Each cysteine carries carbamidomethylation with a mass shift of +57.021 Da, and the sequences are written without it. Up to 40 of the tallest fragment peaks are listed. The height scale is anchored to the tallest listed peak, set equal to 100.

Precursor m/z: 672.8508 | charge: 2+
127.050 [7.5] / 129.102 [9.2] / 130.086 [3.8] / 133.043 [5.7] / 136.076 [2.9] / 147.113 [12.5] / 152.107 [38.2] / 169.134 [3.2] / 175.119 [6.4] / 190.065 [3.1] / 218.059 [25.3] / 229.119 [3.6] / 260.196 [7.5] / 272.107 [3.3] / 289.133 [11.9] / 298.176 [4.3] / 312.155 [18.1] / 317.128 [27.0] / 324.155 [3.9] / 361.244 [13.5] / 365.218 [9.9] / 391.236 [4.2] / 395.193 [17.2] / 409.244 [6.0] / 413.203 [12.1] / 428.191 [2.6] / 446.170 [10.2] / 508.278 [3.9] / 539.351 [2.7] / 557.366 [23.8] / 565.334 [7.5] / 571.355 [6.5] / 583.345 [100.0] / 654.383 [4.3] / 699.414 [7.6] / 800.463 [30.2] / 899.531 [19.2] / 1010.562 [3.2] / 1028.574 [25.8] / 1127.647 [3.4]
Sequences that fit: {"CGVEVTQTK[Crotonyl]VR": 0.99}
Mods: crotonylation on K9
Molecular formula: C56H97N17O19S
Theoretical neutral mass: 1343.6867 Da
Matched intensity: 36%
Bonds covered: 7 of 10
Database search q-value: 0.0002
Protein match: DNA-directed RNA polymerase subunit beta' (rpoC, P0A8T8)
Organism: Escherichia coli
Ions assigned: y1 at 175.119 | y4 at 571.355 | y5 at 699.414 | y6 at 800.463 | y7 at 899.531 | y8 at 1028.574 | y9 at 1127.647 | b2 at 218.059 | b3 at 317.128 | b4 at 446.170 | y8-18 at 1010.562 | a1 at 133.043 | a2 at 190.065 | a3 at 289.133

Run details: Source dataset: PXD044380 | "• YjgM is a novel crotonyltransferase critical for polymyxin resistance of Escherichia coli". Sample species: Escherichia coli. Experimental condition: material: whole-cell protein; genotype: wild type; extract: crotonyl-lysine peptide enrichment. Enzyme used for proteolysis: trypsin. The mass spectrometer used was Q Exactive, with HCD as the fragmentation method.